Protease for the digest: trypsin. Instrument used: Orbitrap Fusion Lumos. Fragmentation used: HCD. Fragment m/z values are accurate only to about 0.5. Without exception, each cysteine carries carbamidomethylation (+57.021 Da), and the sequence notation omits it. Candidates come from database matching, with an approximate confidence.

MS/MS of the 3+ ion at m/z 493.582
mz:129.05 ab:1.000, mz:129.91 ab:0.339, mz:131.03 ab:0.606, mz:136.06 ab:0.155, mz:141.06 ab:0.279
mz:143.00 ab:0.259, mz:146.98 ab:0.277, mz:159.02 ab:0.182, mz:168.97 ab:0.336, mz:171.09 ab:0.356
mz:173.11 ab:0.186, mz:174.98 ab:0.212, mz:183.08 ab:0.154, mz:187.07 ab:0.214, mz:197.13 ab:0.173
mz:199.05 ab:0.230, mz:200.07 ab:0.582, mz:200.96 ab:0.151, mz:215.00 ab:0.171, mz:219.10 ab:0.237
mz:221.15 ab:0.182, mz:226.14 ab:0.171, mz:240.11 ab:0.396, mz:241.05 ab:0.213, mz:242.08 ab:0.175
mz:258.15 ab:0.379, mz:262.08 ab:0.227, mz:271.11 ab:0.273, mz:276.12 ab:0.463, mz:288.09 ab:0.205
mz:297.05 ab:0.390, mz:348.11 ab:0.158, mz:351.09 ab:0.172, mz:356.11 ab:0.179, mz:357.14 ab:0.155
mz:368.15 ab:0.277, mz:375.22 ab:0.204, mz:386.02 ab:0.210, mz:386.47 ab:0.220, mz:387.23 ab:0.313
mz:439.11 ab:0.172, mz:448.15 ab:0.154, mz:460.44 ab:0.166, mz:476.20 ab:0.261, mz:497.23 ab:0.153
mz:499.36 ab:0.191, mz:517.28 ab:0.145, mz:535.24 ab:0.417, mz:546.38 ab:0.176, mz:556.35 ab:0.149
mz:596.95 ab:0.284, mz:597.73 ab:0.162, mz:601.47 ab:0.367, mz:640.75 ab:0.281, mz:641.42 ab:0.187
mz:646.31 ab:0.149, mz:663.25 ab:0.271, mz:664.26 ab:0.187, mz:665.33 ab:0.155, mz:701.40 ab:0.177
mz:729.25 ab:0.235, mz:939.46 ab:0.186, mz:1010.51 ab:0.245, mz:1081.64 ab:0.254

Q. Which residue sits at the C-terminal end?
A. That is lysine (K).

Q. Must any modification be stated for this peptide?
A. No, there is none to report.

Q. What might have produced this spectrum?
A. TPAQAAFEKMQEK
Confidence in the match: 99%

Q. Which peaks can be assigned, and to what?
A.
m/z 129.05: y1-H2O
m/z 276.12: y2
m/z 535.24: y4
m/z 171.09: a2
m/z 640.75: y11++
m/z 146.98: y1
m/z 663.25: y5
m/z 1081.64: y9
m/z 1010.51: y8
m/z 199.05: b2
m/z 939.46: y7
m/z 646.31: y5-NH3
m/z 517.28: y4-H2O

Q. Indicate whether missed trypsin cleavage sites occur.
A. Cleavage did not occur after K9; the total is 1.

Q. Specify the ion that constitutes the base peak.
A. Peak m/z 129.05 -> y1-H2O: the last residue (K), charge 1+ after loss of water.

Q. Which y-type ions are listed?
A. y1, y2, y4, y5, y7, y8, y9 and y11.

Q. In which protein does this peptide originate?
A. Protein FAM32A (FAM32A, Q9Y421), residues 59 to 71.